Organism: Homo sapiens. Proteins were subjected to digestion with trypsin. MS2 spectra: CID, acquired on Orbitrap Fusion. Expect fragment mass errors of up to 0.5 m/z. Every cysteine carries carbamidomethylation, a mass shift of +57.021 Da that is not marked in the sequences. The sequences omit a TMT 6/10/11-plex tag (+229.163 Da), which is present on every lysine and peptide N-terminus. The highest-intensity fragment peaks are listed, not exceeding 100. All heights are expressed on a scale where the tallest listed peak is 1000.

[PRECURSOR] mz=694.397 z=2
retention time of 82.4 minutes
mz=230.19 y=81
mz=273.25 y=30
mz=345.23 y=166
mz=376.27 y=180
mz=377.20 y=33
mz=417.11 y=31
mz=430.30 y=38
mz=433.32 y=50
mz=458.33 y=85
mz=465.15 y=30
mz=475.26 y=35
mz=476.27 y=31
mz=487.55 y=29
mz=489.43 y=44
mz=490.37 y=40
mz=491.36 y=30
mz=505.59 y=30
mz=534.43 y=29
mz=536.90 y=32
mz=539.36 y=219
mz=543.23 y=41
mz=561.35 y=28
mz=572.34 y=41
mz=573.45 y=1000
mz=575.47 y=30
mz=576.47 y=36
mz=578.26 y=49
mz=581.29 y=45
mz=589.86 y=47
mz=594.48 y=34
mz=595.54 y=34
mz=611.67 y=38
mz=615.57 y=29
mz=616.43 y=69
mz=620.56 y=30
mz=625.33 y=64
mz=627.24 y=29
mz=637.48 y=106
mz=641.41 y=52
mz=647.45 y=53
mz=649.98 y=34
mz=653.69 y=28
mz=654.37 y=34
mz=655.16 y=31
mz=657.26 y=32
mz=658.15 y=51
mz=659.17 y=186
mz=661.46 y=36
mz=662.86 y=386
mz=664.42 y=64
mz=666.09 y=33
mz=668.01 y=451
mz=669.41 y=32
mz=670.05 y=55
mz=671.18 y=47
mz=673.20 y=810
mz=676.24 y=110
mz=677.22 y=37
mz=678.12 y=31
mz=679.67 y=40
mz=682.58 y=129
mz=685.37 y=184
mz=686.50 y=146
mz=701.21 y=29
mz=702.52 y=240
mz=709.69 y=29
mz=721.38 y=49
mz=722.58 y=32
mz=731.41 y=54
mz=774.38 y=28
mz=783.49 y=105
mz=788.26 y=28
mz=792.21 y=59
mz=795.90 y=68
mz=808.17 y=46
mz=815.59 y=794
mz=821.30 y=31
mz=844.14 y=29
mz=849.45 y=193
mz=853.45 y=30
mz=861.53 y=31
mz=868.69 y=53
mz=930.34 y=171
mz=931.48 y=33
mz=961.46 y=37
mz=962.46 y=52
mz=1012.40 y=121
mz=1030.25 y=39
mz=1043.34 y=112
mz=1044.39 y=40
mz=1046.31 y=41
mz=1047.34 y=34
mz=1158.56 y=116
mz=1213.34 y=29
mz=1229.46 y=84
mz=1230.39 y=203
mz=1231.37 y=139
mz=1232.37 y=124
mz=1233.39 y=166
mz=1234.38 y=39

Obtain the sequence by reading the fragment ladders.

With a charge of 2+, the precursor at m/z 694.397 amounts to 1386.779 Da as a neutral molecule.

y series, C-terminal end first, starting from the mass of water plus a proton (19.018):
y1 376.27: +357.25 = K(+229.16)
y2 539.36: +163.09 = Y
y3 702.52: +163.16 = Y
y4 815.59: +113.07 = L/I
y5 930.34: +114.75 = D
Last y ion to whole peptide (MH+): 457.45 = maybe D + L/I, or E + V, or M + P, or N + N, after taking off the terminal +229.16; order not shown

With a proton (1.007) as the starting point, the b ladder from the N-terminus reads:
b1 345.23: +344.22 = D with the terminal +229.16
b2 458.33: +113.10 = L/I
b3 573.45: +115.12 = D
b5 849.45: +276.00 = maybe E + F, or E + M(+15.99), or L/I + Y; order not shown
b6 1012.40: +162.95 = Y
Last b -> MH+ - H2O (whole peptide): 357.38 = K(+229.16)

Calculated mass 1386.780 Da; matched peptide DLDIYYK. Caveat: nothing in these steps tells L from I.

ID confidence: confident, 99%
Marked peaks: 376.27 [y1], 539.36 [y2], 702.52 [y3], 815.59 [y4], 930.34 [y5], 345.23 [b1], 458.33 [b2], 573.45 [b3], 849.45 [b5], 1012.40 [b6], 430.30 [a2], 377.20 [y1 iso1], 931.48 [y5 iso1]